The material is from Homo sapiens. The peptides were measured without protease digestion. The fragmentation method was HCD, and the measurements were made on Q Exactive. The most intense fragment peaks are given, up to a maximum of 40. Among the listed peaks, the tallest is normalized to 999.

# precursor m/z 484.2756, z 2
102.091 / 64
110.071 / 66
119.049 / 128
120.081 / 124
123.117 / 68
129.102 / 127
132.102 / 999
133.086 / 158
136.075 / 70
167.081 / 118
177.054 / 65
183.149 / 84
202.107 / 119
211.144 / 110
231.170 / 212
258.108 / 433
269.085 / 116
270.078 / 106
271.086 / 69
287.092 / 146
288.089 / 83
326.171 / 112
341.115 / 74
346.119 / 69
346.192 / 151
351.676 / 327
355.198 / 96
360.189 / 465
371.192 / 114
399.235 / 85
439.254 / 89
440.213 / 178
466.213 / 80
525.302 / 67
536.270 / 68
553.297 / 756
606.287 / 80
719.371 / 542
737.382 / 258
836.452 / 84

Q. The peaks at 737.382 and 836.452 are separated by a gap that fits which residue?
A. The gap is 99.070, which matches valine (V), residue mass 99.068.

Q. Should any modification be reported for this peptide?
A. No modifications to list.

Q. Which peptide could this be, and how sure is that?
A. {"LPLDNPSVL": 0.99}

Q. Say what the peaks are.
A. 132.102 = y1, 183.149 = a2, 211.144 = b2, 231.170 = y2, 326.171 = PLD internal, 439.254 = b4, 440.213 = PLDN internal, 525.302 = a5, 536.270 = b5-NH3, 553.297 = b5, 719.371 = b7-H2O, 737.382 = b7, 836.452 = b8

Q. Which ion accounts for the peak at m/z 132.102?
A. That's y1 at m/z 132.102, in other words the last residue (L), charge 1+.

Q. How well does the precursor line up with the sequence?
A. Calculation gives m/z 484.2766, hence an error of -2.0 ppm.